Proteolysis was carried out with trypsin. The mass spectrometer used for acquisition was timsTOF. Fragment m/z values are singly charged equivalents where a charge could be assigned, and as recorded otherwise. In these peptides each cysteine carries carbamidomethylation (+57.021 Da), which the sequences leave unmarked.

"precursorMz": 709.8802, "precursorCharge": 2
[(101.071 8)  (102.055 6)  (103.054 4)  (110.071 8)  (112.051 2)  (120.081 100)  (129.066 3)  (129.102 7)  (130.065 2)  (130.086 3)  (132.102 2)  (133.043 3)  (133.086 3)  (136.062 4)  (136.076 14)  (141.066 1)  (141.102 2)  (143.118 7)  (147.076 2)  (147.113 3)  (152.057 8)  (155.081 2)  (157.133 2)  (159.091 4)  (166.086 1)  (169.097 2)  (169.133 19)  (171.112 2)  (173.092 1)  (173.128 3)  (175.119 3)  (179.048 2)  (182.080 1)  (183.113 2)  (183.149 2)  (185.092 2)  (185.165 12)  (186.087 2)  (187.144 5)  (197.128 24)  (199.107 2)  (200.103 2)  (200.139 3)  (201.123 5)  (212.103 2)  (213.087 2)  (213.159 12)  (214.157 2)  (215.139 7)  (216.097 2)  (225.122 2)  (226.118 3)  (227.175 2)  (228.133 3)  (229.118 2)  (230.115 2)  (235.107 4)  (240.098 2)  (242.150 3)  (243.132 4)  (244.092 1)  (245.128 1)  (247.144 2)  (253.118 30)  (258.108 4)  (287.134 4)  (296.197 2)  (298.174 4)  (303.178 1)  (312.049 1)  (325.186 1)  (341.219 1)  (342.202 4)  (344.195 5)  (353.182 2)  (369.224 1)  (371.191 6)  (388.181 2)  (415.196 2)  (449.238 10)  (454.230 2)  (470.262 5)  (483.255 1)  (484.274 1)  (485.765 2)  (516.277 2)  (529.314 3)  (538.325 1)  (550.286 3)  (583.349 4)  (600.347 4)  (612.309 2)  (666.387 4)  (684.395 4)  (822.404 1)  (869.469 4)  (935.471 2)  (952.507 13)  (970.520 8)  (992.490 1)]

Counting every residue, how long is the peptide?
13 residues.

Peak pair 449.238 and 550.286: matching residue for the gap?
Taking the difference yields 101.048, in agreement with threonine (T), residue mass 101.048.

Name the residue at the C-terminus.
S, that is, serine.

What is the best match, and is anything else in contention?
VLEQLTGQTPVFS, 99%

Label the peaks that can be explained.
101.07 -> immonium Q, 102.06 -> immonium E, 120.08 -> immonium F, 169.13 -> PV-CO internal, 171.11 -> TP-CO internal, 185.17 -> a2, 186.09 -> GQ internal, 187.14 -> LT-CO internal, 197.13 -> PV internal, 199.11 -> TP internal, 212.10 -> QT-H2O internal, 213.16 -> b2, 214.16 -> QL-CO internal, 215.14 -> LT internal, 225.12 -> LE-H2O internal, 230.12 -> QT internal, 235.11 -> y2-H2O, 240.10 -> EQ-H2O internal, 242.15 -> QL internal, 243.13 -> LE internal, 247.14 -> VF internal, 253.12 -> y2, 258.11 -> EQ internal, 287.13 -> TGQ internal, 298.17 -> TPV internal, 342.20 -> b3, 344.20 -> PVF internal, 353.18 -> LEQ-H2O internal, 371.19 -> LEQ internal, 388.18 -> TGQT internal, 449.24 -> y4, 470.26 -> b4, 484.27 -> LEQL internal, 550.29 -> y5, 583.35 -> b5, 666.39 -> b6-H2O, 684.40 -> b6, 869.47 -> b8, 952.51 -> b9-H2O, 970.52 -> b9

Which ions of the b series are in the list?
b2, b3, b4, b5, b6, b8 and b9.